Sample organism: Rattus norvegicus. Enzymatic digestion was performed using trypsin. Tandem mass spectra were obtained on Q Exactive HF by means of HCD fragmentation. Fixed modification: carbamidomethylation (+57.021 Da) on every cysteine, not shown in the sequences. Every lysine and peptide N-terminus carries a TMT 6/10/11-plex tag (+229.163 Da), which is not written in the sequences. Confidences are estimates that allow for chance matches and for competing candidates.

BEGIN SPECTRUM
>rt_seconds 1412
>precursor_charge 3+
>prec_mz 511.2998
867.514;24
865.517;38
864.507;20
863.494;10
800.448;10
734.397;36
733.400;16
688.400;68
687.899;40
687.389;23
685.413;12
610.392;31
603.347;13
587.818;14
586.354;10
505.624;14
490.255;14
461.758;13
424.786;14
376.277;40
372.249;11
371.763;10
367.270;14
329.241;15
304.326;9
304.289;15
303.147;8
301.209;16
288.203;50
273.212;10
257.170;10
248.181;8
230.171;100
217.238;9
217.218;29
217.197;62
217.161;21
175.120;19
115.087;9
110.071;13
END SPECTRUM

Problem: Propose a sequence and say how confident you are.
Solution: MEIYRPHK
Match probability: 0.99

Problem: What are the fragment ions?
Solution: 376.277 y1 +K; 257.170 y2 2+ +H; 610.392 y3 +P; 586.354 y7 2+; 490.255 b2 +ME; 603.347 b3 +I; 461.758 b5 2+ +YR; 505.624 precursor-NH3 3+; 110.071 imm(H); 230.171 tag ion

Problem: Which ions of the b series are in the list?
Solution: b2, b3 and b5.

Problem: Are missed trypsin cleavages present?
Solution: No missed sites.

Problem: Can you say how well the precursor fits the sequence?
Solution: Error in ppm: +1.9 (calculated m/z 511.2988).

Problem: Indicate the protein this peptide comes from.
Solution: Histone deacetylase 1 (Hdac1, Q4QQW4), residues 51 to 58; it is shared, with other genes numbering 2.